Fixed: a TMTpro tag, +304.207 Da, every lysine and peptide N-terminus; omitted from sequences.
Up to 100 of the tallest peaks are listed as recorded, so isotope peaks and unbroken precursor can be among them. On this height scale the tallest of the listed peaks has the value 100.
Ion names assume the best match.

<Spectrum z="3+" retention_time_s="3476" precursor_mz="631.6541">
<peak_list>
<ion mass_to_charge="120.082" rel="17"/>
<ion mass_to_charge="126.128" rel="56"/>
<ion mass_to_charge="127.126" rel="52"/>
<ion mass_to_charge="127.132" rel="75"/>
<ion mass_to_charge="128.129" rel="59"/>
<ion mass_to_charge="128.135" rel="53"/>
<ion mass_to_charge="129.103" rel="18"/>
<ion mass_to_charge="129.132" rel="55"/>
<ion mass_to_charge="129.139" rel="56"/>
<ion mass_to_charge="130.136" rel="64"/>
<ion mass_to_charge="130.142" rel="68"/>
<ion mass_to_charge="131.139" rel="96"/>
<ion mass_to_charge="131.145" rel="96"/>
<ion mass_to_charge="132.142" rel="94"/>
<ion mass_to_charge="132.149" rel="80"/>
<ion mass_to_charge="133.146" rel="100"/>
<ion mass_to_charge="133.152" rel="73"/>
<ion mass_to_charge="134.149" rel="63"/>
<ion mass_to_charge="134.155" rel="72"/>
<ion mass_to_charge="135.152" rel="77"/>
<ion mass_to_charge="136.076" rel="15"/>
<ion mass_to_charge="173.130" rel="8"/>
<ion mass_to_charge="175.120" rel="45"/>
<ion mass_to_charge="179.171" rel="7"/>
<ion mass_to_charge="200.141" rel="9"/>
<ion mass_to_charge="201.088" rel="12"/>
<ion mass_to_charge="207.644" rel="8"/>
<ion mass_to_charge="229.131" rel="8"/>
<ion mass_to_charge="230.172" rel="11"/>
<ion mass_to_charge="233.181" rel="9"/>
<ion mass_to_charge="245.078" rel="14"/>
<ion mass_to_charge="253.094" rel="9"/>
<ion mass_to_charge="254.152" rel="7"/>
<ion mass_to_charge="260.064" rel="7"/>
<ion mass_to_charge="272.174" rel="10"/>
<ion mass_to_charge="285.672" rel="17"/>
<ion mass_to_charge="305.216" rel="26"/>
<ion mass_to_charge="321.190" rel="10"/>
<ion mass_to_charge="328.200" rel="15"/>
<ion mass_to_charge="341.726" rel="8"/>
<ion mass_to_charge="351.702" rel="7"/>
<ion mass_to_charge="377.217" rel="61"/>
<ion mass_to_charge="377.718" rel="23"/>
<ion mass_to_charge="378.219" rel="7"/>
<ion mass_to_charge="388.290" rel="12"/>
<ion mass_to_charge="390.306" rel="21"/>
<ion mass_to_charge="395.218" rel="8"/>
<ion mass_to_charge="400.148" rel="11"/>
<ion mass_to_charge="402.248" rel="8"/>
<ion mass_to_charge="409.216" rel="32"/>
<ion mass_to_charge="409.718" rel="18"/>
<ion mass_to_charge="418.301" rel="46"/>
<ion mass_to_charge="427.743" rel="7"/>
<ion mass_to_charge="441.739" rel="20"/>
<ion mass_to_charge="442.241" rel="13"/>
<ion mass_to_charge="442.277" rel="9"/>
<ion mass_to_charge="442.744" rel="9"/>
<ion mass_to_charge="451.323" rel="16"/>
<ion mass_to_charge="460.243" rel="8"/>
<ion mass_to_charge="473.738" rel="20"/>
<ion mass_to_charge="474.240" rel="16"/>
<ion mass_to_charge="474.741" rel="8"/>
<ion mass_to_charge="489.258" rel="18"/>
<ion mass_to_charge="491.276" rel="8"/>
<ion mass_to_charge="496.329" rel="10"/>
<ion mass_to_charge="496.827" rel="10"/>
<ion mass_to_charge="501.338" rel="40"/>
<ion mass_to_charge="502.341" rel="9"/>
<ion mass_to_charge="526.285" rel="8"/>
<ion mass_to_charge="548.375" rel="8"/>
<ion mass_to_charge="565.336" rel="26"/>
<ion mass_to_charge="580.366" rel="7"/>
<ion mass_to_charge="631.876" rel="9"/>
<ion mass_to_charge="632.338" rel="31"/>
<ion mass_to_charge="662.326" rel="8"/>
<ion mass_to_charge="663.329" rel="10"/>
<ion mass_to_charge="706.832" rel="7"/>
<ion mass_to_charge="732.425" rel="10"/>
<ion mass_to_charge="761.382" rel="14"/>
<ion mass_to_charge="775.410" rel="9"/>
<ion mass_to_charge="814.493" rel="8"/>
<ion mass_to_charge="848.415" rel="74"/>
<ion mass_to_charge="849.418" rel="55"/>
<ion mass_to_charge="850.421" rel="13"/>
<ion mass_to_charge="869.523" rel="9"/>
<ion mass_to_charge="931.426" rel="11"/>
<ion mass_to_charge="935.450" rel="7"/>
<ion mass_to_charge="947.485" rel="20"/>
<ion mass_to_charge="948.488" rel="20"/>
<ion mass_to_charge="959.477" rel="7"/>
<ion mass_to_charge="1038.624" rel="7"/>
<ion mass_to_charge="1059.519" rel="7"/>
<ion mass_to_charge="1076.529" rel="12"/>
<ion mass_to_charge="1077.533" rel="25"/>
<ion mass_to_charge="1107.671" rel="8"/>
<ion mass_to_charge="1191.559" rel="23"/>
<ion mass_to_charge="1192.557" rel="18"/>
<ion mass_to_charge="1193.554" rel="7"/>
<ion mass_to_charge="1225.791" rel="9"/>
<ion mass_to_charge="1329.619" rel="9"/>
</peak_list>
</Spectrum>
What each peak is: y1 +R at 175.120, y3 +NI at 402.248, y6 +ETE at 761.382, y7 +S at 848.415, y8 +V at 947.485, y9 +E at 1076.529, y10 +D at 1191.559, b1 +I at 418.301, b2 +M[Oxidation] at 565.336, b3++ +H at 351.702, b4++ +D at 409.216, b5++ +E at 473.738, b2-CH4SO at 501.338, a1 at 390.306, tag ion at 305.216, reporter at 126.128, reporter at 127.126, reporter at 127.132, reporter at 128.129, reporter at 128.135, reporter at 129.132, reporter at 129.139, reporter at 130.136, reporter at 130.142, reporter at 131.139, reporter at 131.145, reporter at 132.142, reporter at 132.149, reporter at 133.146, reporter at 133.152, reporter at 134.149, reporter at 134.155, reporter at 135.152, b4++ isotope at 409.718, b5++ isotope at 474.240, b5++ 2nd isotope at 474.741, b2-CH4SO isotope at 502.341, y7 isotope at 849.418, y7 2nd isotope at 850.421, y8 isotope at 948.488, y10 isotope at 1192.557, y10 2nd isotope at 1193.554
Candidate sequences:
#1 IM[Oxidation]HDEVSETENIR 99%
PTMs: oxidation on M2
Calculated monoisotopic mass: 1891.9270 Da
Explained intensity: 73%
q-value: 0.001
From protein: Ras-specific guanine nucleotide-releasing factor 1 (Rasgrf1, P27671)
Residues: 426-438
Organism: Mus musculus
Stretches of unproven order: E8-E10, N11-I12

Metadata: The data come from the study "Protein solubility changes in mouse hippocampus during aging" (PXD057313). Taxonomy: Mus musculus. Sample details: run type: fraction series; material: hippocampus; fraction: 20. Proteins were proteolysed with trypsin. How were the spectra acquired? On Orbitrap Exploris 480, using HCD.